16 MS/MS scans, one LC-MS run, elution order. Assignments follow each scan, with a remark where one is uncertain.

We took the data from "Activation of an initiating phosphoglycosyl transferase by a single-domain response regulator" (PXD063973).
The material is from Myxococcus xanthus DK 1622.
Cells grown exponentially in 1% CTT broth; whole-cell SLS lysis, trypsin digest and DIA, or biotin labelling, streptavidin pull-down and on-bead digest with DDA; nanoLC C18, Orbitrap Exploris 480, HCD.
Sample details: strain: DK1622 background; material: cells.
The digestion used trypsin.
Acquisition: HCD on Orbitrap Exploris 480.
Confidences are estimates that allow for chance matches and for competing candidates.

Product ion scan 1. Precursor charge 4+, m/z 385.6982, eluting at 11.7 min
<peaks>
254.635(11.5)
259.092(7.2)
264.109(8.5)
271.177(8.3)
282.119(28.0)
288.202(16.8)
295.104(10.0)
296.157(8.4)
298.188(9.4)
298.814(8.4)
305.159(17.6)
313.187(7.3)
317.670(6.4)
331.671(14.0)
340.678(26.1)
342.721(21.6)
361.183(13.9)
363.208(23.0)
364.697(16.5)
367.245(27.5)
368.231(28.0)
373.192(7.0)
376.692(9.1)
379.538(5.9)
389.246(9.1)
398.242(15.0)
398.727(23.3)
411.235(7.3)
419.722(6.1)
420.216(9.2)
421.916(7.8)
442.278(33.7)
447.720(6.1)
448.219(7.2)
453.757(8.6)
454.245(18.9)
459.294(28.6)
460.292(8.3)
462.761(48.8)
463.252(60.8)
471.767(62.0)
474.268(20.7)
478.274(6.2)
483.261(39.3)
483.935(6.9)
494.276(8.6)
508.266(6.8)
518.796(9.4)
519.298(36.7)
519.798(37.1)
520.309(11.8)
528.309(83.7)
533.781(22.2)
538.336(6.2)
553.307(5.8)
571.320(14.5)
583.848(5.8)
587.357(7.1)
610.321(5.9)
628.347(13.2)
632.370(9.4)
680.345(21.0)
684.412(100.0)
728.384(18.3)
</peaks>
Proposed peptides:
1. VRHDTAMTGE(-h2o)ATLR | about even, 60%
2. VRHDTAMTGEAT(-h2o)LR | less likely, 25%
The peaks do not settle the modification site.
Marked peaks (first sequence):
254.635	b4 2+
271.177	y2-NH3
288.202	y2
296.157	b5-H2O 2+
305.159	b5 2+
331.671	b6-H2O 2+
340.678	b6 2+
389.246	y3
442.278	y4-H2O
447.720	b8-H2O 2+
460.292	y4
508.266	b4
553.307	y5-H2O
571.320	y5
610.321	y6-H2O
628.347	y6
680.345	b6

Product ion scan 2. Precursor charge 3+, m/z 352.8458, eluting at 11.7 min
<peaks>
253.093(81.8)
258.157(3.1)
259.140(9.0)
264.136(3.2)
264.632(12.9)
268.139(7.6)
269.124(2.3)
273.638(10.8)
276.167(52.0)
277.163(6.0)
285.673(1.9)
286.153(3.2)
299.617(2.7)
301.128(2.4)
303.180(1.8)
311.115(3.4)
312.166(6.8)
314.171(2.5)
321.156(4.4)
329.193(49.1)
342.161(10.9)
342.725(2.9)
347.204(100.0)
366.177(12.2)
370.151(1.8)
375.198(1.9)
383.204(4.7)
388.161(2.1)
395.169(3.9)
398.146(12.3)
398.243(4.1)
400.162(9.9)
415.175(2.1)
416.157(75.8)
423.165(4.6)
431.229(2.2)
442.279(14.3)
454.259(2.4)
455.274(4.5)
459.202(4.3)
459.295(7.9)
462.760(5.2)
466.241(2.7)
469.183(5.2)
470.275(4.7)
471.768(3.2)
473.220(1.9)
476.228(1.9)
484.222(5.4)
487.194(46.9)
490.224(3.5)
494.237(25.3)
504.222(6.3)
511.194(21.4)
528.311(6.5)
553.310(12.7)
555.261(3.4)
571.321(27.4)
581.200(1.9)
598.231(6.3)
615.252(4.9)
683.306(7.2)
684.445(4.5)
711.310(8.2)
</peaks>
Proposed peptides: not identified

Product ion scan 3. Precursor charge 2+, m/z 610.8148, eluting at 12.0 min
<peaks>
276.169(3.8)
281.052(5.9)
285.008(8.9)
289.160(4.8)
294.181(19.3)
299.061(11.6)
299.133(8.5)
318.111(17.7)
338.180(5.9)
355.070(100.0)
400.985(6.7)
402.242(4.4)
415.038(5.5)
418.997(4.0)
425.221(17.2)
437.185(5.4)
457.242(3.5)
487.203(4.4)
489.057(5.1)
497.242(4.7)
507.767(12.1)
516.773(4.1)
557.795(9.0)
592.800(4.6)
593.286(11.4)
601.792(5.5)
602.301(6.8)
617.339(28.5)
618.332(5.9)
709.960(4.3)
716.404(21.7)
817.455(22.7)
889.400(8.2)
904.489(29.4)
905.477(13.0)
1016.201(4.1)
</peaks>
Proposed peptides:
1. STQSTVSQLNR | almost certain, 99%
Mods: none; Monoisotopic mass: 1219.6157 Da; Precursor mass error: -0.5 ppm; Bonds covered: 7 of 10; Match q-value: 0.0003; Order not shown by the fragments: S1-T2, S7-Q8, N10-R11
Marked peaks:
289.160	y2
299.133	b3-H2O
402.242	y3
507.767	y9-H2O 2+
516.773	y9 2+
602.301	precursor-NH3 2+
617.339	y5
716.404	y6
817.455	y7
904.489	y8

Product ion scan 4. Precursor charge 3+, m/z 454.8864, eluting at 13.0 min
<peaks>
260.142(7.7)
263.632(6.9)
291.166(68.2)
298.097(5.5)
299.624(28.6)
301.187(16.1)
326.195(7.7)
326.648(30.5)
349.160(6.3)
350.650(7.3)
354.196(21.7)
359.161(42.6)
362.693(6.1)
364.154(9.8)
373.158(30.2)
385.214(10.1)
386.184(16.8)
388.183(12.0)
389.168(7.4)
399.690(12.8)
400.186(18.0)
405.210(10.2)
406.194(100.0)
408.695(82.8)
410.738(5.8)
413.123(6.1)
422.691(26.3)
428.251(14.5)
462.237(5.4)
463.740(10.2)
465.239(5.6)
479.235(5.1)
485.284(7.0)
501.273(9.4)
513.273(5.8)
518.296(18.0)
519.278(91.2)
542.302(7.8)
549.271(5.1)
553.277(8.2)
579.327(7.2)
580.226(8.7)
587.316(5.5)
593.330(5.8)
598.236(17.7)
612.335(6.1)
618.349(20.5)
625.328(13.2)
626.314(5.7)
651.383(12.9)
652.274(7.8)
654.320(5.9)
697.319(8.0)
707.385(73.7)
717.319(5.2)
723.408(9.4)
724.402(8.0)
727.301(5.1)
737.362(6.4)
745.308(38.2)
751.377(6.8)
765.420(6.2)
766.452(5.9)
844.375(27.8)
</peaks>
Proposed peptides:
1. GKHC(cam)DFVIN(deam)SGK | highly likely, 85%
Mods: carbamidomethylation on C4 and deamidation on N9; Monoisotopic mass: 1361.6398 Da; Precursor mass error: -1.8 ppm; Bonds covered: 5 of 11; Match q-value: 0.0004; Order not shown by the fragments: G1-D5, S10-K12
Marked peaks:
260.142	y5 2+
291.166	y3
298.097	HC(cam) internal
299.624	b5 2+
364.154	b6-H2O 2+
373.158	b6 2+
388.183	y4-H2O
389.168	y4-NH3
406.194	y4
413.123	HC(cam)D internal
422.691	b7 2+
479.235	b8 2+
501.273	y5-H2O
519.278	y5
580.226	b5-H2O
598.236	b5
618.349	y6
717.319	a6
727.301	b6-H2O
745.308	b6
765.420	y7
844.375	b7

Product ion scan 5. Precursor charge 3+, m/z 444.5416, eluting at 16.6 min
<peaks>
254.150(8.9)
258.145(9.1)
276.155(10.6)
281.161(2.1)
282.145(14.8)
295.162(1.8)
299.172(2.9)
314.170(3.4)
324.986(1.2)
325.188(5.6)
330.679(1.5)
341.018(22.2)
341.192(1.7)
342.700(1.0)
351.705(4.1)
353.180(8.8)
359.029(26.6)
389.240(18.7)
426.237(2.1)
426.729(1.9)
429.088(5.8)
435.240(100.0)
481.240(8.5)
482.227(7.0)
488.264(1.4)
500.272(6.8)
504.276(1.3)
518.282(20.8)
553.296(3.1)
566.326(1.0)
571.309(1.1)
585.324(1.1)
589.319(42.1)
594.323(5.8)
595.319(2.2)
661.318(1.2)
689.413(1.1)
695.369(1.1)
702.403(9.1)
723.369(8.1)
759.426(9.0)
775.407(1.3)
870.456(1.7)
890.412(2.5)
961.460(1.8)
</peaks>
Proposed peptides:
1. GQNAADWTFHGK | more likely than not, 80%
Marked peaks:
295.162	y5 2+
341.192	y3
481.240	y8 2+
488.264	y4
571.309	y5-H2O
589.319	y5
775.407	y6
890.412	y7
961.460	y8

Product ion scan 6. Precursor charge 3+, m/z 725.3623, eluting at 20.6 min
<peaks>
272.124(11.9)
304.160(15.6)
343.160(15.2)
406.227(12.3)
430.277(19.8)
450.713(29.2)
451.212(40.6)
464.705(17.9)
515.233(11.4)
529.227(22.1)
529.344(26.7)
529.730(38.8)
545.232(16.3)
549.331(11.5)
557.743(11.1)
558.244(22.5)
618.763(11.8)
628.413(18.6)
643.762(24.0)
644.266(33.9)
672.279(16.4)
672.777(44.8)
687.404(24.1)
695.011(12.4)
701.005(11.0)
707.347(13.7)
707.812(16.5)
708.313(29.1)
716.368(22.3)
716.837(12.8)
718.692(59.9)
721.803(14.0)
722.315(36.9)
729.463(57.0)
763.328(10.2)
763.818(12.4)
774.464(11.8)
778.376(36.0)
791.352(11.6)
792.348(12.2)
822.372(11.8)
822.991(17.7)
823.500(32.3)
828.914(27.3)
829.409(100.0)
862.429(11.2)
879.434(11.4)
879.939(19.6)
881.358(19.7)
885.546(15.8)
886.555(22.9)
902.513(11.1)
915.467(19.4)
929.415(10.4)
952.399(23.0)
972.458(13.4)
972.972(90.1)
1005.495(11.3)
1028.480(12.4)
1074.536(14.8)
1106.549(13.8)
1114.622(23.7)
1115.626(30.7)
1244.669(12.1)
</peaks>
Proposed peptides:
1. MYRPGEGHEGGDGVTVVALRA at M+3 | almost certain, 99%
Mods: none; Monoisotopic mass: 2170.0589 Da; Bonds covered: 11 of 20; Order not shown by the fragments: M1-R3, P4-G7, G11-D12, A18-A21
Marked peaks:
272.124	DGV internal
430.277	y4
451.212	b3
464.705	b8 2+
529.227	b9 2+
529.344	y5
529.730	b9 2+ isotope
557.743	b10 2+
558.244	b10 2+ isotope
628.413	y6
643.762	b12 2+
644.266	b12 2+ isotope
672.279	b13 2+
672.777	b13 2+ isotope
718.692	precursor-NH3 3+
721.803	b14 2+
729.463	y7
763.328	b15-H2O 2+
763.818	b15-NH3 2+
791.352	b7
885.546	y9
886.555	y9 isotope
1114.622	y12
1115.626	y12 isotope

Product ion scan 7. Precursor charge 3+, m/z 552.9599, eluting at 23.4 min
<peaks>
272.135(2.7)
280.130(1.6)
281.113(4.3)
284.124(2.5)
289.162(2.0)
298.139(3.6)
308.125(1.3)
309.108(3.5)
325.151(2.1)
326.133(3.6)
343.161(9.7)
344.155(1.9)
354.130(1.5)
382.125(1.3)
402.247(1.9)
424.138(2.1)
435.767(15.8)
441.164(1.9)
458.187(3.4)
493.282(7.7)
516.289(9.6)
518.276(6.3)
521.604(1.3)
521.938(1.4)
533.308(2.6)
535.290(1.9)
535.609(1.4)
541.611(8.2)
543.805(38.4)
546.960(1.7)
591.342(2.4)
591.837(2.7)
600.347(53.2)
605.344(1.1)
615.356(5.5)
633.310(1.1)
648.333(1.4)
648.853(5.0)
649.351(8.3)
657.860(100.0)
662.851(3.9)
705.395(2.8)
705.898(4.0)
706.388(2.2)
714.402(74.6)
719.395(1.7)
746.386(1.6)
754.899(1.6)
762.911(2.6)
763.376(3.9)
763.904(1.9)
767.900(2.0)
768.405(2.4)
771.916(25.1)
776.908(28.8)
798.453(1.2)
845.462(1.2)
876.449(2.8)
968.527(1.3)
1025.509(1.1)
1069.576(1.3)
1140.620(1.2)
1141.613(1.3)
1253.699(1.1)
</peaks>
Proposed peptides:
1. NDLDLTDRVVNINR | almost certain, 99%
Mods: none; Monoisotopic mass: 1655.8591 Da; Precursor mass error: -0.7 ppm; Bonds covered: 11 of 13; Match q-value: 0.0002; Order not shown by the fragments: R8-V9, N13-R14
Marked peaks:
272.135	y2-NH3
289.162	y2
325.151	b3-H2O
326.133	b3-NH3
343.161	b3
402.247	y3
435.767	y7 2+
441.164	b4-NH3
458.187	b4
493.282	y8 2+
516.289	y4
535.290	y9-NH3 2+
543.805	y9 2+
546.960	precursor-H2O 3+
591.342	y10-H2O 2+
591.837	y10-NH3 2+
600.347	y10 2+
615.356	y5
648.853	y11-H2O 2+
649.351	y11-NH3 2+
657.860	y11 2+
705.395	y12-H2O 2+
705.898	y12-H2O 2+ isotope
714.402	y12 2+
762.911	y13-H2O 2+
771.916	y13 2+
968.527	y8-NH3
1069.576	y9-NH3

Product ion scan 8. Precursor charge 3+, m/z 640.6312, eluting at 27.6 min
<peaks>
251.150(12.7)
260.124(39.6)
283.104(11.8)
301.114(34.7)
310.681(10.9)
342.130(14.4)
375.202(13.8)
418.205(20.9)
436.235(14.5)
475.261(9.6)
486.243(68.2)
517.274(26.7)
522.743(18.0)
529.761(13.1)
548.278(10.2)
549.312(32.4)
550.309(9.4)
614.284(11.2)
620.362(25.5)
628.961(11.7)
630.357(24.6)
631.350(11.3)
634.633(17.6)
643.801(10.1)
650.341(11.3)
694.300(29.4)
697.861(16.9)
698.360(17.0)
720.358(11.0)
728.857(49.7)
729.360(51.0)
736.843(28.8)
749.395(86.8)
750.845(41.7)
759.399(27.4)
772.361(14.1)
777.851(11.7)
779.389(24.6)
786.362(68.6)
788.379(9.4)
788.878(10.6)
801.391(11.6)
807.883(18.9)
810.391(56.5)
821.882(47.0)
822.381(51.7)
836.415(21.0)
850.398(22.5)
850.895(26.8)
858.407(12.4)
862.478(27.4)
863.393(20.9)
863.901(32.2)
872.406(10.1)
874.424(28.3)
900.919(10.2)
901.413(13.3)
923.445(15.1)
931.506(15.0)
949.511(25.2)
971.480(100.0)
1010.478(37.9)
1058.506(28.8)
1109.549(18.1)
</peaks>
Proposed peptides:
1. DGQYGLIEPHAPAIAATGT + a calcium ion in place of two protons (+37.947 Da) (site open) | highly likely, 90%
Marked peaks:
260.124	y3-H2O
283.104	b3-H2O
301.114	b3
634.633	precursor-H2O 3+
643.801	y13 2+
694.300	b13 2+
728.857	y15 2+
729.360	b7-H2O
750.845	b14 2+
777.851	b15-NH3 2+
786.362	b15 2+
801.391	y16-H2O 2+
810.391	y16 2+
821.882	b16 2+
822.381	b16 2+ isotope
863.393	b17-H2O 2+
863.901	b17-NH3 2+
872.406	b17 2+
874.424	y17 2+
900.919	b18 2+
901.413	b18 2+ isotope

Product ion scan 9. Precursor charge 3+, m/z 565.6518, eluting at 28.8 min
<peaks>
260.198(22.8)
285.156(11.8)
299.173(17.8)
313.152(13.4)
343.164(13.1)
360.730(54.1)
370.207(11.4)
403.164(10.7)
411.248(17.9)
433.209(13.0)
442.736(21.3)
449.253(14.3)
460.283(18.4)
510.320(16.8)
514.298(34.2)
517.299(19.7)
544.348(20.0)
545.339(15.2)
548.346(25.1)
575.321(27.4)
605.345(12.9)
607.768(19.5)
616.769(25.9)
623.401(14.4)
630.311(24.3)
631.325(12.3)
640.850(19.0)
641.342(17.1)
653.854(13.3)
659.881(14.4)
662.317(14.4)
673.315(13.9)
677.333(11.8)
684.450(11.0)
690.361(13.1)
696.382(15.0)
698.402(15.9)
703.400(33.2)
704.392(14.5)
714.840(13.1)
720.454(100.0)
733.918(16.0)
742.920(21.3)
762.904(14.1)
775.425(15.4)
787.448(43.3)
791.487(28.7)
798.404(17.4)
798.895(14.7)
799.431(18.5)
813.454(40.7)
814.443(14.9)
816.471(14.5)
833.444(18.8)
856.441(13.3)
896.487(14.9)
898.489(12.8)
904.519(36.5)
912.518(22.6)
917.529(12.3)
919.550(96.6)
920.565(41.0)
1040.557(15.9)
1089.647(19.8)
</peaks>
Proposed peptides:
1. LDFGTAGIGAAPIVHVR at M+1 | almost certain, 99%
Mods: none; Monoisotopic mass: 1692.9311 Da; Bonds covered: 10 of 16; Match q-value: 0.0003; Order not shown by the fragments: L1-F3, T5-A6, G9-A10, H15-R17
Marked peaks:
299.173	AGIG internal
360.730	y6 2+
411.248	y3
433.209	b4
460.283	y9 2+
510.320	y4
545.339	y11 2+
623.401	y5
659.881	y14 2+
662.317	b7
720.454	y6
791.487	y7
919.550	y9
1089.647	y11

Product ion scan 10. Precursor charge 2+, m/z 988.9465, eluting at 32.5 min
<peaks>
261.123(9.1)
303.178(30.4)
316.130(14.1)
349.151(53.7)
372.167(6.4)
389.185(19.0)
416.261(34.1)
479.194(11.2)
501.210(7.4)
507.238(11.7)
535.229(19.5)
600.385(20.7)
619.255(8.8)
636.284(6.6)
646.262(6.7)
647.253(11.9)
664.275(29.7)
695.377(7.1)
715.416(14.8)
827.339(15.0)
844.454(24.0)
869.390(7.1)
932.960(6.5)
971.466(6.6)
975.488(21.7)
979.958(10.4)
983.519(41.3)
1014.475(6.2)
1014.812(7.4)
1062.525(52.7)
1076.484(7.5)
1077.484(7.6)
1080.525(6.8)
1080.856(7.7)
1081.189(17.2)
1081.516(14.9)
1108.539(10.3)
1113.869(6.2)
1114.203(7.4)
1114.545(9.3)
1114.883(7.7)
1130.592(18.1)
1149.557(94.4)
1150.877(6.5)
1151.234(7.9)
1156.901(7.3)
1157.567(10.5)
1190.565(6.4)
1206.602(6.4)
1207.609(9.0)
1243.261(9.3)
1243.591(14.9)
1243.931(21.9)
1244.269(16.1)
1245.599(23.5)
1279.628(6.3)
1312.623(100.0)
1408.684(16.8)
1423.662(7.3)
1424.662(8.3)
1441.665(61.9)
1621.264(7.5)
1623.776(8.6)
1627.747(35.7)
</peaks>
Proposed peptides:
1. YGQWEYSSMEDAILAGR at M+1 | almost certain, 99%
Mods: none; Monoisotopic mass: 1974.8782 Da; Bonds covered: 11 of 16; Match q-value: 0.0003; Order not shown by the fragments: Y1-Q3, A12-I13, A15-R17
Marked peaks:
303.178	y3
316.130	WE internal
349.151	b3
372.167	GQW internal
416.261	y4
479.194	WEY internal
501.210	GQWE internal
507.238	a4
535.229	b4
600.385	y6
646.262	b5-H2O
647.253	b5-NH3
664.275	b5
715.416	y7
827.339	b6
844.454	y8
975.488	y9
1062.525	y10
1149.557	y11
1312.623	y12
1423.662	y13-H2O
1424.662	y13-H2O isotope
1441.665	y13
1627.747	y14

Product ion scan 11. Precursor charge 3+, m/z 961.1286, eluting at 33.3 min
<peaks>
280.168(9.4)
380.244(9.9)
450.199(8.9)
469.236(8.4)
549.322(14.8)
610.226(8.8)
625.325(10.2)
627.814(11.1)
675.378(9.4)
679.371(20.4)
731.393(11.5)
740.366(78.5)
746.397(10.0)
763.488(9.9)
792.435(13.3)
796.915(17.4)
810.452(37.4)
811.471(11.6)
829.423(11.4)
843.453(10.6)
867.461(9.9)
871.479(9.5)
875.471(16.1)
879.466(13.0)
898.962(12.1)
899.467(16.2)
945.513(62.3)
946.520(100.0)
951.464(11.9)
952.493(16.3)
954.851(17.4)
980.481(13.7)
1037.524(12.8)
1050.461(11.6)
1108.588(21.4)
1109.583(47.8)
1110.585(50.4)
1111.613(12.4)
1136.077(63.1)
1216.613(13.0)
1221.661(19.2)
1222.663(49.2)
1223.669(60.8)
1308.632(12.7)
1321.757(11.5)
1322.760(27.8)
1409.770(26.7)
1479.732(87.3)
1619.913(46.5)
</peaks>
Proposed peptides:
1. FSSQC(cam)PTLYGFIPQTYC(cam)DELVAKR at M+1 | highly likely, 90%
Mods: carbamidomethylation on C5 and carbamidomethylation on C17; Monoisotopic mass: 2879.3622 Da; Bonds covered: 7 of 23; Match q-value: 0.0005; Order not shown by the fragments: F1-Q4, P6-L8, G10-F11, P13-Q14, T15-R24
Marked peaks:
450.199	b4
610.226	b5
627.814	y10 2+
740.366	y12 2+
796.915	y13 2+
898.962	y15 2+
899.467	y15 2+ isotope
980.481	y16 2+
1136.077	y19 2+
1479.732	y12

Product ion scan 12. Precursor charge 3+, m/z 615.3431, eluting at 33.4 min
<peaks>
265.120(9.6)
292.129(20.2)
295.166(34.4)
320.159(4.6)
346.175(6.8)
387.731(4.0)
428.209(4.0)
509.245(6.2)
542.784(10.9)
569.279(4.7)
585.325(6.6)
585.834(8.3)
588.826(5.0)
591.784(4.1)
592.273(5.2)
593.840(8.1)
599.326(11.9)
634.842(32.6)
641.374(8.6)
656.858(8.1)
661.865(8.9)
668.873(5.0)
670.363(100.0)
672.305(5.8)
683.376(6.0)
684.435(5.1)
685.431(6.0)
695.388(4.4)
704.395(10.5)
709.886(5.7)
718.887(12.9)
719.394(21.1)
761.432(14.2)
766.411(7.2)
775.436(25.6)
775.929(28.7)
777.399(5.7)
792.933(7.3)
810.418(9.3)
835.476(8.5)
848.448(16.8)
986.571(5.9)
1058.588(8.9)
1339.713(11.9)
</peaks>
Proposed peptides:
1. YTVKPGPHFGLAAPLYL | highly likely, 90%
Mods: none; Monoisotopic mass: 1843.0032 Da; Precursor mass error: +2.3 ppm; Bonds covered: 7 of 16; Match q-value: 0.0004; Order not shown by the fragments: Y1-T2, V3-G10, Y16-L17
Marked peaks:
265.120	b2
295.166	y2
346.175	b3-H2O
542.784	b10 2+
599.326	b11 2+
634.842	b12 2+
670.363	b13 2+
709.886	b14-H2O 2+
718.887	b14 2+
719.394	b14 2+ isotope
775.436	b15 2+
848.448	b16-NH3 2+
1339.713	b13

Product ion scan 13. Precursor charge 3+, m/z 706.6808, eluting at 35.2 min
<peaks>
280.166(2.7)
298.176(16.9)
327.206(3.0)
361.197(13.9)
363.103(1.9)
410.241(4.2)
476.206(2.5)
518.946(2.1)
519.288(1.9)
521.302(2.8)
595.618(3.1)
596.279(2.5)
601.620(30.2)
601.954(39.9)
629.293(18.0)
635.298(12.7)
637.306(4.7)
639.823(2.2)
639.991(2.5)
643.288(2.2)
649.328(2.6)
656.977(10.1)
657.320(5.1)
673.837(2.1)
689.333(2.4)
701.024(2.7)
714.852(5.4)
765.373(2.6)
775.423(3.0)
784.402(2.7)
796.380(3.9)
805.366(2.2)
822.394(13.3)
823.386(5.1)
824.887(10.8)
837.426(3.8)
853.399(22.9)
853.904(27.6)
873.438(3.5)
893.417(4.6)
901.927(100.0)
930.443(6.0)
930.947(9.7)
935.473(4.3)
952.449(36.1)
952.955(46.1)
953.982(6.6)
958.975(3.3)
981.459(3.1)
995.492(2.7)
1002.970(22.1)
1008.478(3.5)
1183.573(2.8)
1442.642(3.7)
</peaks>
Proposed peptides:
1. ITTPGGYTIEQLGQFEWR plus a sodium ion in place of a proton (+21.982 Da), site not determined | highly likely, 90%
Marked peaks:
298.176	b3-H2O
361.197	y2
601.620	y15 3+
601.954	y15 3+ isotope
635.298	y16 3+
637.306	y4
714.852	y11 2+
765.373	y5
796.380	y12 2+
805.366	y6-NH3
822.394	y6
824.887	y13 2+
853.399	y14 2+
853.904	y14 2+ isotope
893.417	y15-NH3 2+
901.927	y15 2+
935.473	y7
952.449	y16 2+
952.955	y16 2+ isotope
1002.970	y17 2+
1183.573	b11

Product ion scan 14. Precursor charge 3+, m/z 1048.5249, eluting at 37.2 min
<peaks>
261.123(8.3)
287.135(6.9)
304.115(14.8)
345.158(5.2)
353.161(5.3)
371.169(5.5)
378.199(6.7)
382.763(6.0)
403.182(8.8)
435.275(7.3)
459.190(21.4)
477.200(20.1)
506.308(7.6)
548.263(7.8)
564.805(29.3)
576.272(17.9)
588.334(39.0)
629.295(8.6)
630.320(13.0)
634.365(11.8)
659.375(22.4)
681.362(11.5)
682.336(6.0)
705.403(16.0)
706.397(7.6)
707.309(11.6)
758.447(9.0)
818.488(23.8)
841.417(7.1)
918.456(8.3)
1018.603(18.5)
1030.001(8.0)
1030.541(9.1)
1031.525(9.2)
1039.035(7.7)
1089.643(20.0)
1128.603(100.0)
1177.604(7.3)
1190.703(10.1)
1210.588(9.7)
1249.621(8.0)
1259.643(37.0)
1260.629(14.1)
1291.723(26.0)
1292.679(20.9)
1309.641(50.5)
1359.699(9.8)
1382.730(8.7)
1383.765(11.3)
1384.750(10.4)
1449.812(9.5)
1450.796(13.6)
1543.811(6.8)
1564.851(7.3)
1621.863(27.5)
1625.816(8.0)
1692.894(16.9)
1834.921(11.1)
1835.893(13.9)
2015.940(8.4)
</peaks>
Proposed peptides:
1. SAQLDNPELQNVPYSEVMPSWVAPLSSGK | highly likely, 90%
Mods: none; Monoisotopic mass: 3142.5281 Da; Precursor mass error: +7.9 ppm; Bonds covered: 10 of 28; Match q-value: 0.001; Order not shown by the fragments: S1-Q3, L4-N6, P7-N11, P13-V17, P19-W21, P24-L25, S26-K29
Marked peaks:
261.123	PY internal
287.135	b3
353.161	PSW-H2O internal
371.169	PSW internal
378.199	y4
477.200	PYSE internal
564.805	y11 2+
588.334	y6
629.295	b6
630.320	y12 2+
659.375	y7
681.362	PELQNV internal
707.309	PYSEVM internal
758.447	y8
1128.603	y11
1210.588	b11
1249.621	y23-NH3 2+
1259.643	y12
1309.641	b12
1834.921	y17
2015.940	b18

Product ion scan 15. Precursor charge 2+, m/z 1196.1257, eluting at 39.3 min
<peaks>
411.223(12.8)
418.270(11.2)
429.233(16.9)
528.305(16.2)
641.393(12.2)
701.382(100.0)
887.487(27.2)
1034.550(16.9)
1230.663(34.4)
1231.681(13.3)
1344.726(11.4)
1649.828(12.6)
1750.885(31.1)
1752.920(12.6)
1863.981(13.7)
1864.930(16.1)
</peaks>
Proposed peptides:
1. VDTLVITSW(diox)NPVFSVPADTGLK | about even, 40%
Marked peaks:
411.223	b4-H2O
418.270	y4
429.233	b4
528.305	b5
641.393	b6
701.382	y7
887.487	y9
1034.550	y10
1230.663	y12
1344.726	y13
1649.828	y15
1750.885	y16
1863.981	y17

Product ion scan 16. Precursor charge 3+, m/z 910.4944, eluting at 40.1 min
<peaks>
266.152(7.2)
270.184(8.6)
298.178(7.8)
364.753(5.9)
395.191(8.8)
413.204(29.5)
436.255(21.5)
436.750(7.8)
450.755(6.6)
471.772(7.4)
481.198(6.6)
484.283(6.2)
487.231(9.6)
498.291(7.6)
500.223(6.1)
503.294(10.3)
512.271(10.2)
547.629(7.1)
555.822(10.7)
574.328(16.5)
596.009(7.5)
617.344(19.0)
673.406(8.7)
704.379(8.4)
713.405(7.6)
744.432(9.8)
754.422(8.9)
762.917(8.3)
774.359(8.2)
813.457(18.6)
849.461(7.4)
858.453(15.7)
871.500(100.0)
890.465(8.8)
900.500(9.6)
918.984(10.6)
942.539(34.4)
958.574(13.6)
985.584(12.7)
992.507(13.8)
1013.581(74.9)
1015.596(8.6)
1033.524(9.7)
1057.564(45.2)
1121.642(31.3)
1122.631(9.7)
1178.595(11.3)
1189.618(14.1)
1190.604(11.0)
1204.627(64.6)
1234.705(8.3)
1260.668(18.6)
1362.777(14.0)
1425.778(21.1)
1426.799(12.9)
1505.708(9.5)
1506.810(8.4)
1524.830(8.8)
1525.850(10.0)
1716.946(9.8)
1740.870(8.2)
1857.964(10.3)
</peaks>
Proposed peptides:
1. LREAFPVSLPLSDVFDAPTVAGISAR at M+1 | almost certain, 99%
Mods: none; Monoisotopic mass: 2727.4596 Da; Bonds covered: 13 of 25; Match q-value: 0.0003; Order not shown by the fragments: L1-F5, P6-V7, L11-D13, P18-T19, G22-R26
Marked peaks:
298.178	SLP internal
413.204	PLSD internal
436.255	y9 2+
450.755	b8 2+
471.772	y10 2+
498.291	b9-H2O 2+
503.294	y5
512.271	PLSDV internal
555.822	b10 2+
574.328	y6
617.344	b5
673.406	y7
704.379	b13-H2O 2+
754.422	b14-NH3 2+
762.917	b14 2+
813.457	b7
849.461	y17-H2O 2+
858.453	y17 2+
871.500	y9
900.500	b8
942.539	y10
985.584	a9
1013.581	b9
1057.564	y11
1189.618	b23-H2O 2+
1204.627	y12
1425.778	b13
1506.810	b14-H2O
1524.830	b14
1857.964	b17